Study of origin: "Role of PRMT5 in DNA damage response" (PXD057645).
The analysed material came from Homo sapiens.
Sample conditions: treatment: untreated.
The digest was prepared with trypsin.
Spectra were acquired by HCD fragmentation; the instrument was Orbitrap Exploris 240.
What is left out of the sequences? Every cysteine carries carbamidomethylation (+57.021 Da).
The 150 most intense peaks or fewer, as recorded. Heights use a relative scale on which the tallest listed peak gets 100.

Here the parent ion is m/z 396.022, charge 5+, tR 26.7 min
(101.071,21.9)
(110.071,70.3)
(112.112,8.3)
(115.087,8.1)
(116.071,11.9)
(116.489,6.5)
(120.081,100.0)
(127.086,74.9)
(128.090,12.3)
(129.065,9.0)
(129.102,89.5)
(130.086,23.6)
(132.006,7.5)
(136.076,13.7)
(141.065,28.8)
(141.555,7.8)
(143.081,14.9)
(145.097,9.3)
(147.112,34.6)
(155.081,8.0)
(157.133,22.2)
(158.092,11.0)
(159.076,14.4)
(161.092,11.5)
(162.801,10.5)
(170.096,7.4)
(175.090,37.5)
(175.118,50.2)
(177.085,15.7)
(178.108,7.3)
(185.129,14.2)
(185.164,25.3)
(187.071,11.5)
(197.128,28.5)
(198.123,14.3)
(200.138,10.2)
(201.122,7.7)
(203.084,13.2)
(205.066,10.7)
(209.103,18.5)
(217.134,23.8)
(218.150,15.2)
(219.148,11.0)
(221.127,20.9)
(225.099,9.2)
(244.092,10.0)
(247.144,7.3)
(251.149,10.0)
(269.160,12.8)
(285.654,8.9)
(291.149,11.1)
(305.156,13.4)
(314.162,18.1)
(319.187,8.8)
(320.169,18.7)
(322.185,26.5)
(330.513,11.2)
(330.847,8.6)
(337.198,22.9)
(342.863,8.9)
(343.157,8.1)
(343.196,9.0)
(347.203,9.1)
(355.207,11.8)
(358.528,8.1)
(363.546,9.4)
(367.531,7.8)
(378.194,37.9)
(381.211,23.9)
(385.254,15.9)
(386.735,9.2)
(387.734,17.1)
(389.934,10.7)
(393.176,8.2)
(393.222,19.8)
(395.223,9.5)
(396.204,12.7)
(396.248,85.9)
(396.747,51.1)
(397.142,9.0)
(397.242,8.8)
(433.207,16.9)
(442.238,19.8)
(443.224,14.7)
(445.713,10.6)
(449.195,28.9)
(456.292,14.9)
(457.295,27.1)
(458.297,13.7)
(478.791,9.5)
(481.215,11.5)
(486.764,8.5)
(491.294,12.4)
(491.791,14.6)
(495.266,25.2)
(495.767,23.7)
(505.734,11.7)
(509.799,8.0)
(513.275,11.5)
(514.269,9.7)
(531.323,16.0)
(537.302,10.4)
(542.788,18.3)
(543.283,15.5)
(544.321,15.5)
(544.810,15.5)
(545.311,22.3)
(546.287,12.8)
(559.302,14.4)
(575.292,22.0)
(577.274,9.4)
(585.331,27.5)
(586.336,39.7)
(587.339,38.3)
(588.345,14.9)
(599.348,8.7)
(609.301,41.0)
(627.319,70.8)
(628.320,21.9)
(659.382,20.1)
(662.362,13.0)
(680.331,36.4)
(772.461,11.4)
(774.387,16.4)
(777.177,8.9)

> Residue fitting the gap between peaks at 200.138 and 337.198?
The difference is 137.060, which corresponds to histidine (H), residue mass 137.059.

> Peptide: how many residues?
The peptide has 20 residues.

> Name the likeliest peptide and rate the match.
KAHLGTALKANPFGGASHAK, confident, 99%

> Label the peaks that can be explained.
y1 147.112
y2 218.150
y3 355.207
y3++ 178.108
y4 442.238
y5 513.275
y6++ 285.654
y7 627.319
y7++ 314.162
y8 774.387
y9+++ 291.149
b2 200.138
b3 337.198
y1-H2O 129.102
y1-NH3 130.086
y2-NH3 201.122
y5-H2O 495.266
y7-H2O 609.301
y7-H2O++ 305.156
b3-H2O 319.187
b3-NH3 320.169
b4-NH3++ 217.134
b7-NH3 662.362
b8-H2O++ 387.734
b11-H2O++ 544.321
b11-NH3++ 544.810
internal-AHL 322.185
internal-LGTA 343.196
imm H 110.071
imm F 120.081
y7 isotope 628.320

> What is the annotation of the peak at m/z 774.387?
m/z 774.387 corresponds to y8, i.e. the last 8 residues (FGGASHAK), charge 1+.